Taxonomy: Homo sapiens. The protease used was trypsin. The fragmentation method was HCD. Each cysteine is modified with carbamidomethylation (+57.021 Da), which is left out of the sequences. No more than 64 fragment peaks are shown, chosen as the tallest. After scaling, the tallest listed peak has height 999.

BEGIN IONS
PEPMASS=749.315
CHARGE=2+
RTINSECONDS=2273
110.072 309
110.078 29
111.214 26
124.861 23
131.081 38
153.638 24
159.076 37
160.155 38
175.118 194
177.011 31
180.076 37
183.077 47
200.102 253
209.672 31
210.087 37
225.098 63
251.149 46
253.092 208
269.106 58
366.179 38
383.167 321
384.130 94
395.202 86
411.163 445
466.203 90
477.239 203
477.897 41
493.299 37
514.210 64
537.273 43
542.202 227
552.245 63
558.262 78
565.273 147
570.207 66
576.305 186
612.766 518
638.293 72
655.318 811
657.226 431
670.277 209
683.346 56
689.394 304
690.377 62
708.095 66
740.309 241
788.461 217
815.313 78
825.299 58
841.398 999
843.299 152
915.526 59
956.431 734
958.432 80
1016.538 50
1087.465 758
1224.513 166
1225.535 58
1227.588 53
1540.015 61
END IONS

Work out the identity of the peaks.
y1 +R (175.118); y3 +GY (395.202); y4 +Y (558.262); y5 +P (655.318); y6 +W (841.398); y7 +D (956.431); y8 +M (1087.465); y9 +H (1224.513); y9 2+ (612.766); y10 2+ +D (670.277); b2 +SA (159.076); b4 +DH (411.163); b5 +M (542.202); b6 +D (657.226); b7 +W (843.299); y5-NH3 (638.293); b7-H2O (825.299); a2 (131.081); a4 (383.167); a5 (514.210); a7 (815.313); p-H2O 2+ (740.309); int. DH-CO (225.098); int. DH (253.092); int. HM (269.106); int. DHM (384.130); int. HMDW (570.207); immonium H (110.072)

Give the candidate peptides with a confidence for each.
{"SADHMDWPYGYR": "firm"}

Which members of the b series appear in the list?
b2, b4, b5, b6 and b7.

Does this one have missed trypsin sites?
Missed cleavages: none.

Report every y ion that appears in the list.
y1, y3, y4, y5, y6, y7, y8, y9 and y10.

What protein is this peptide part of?
Lysyl oxidase homolog 4 (LOXL4, Q96JB6), residues 568 to 579.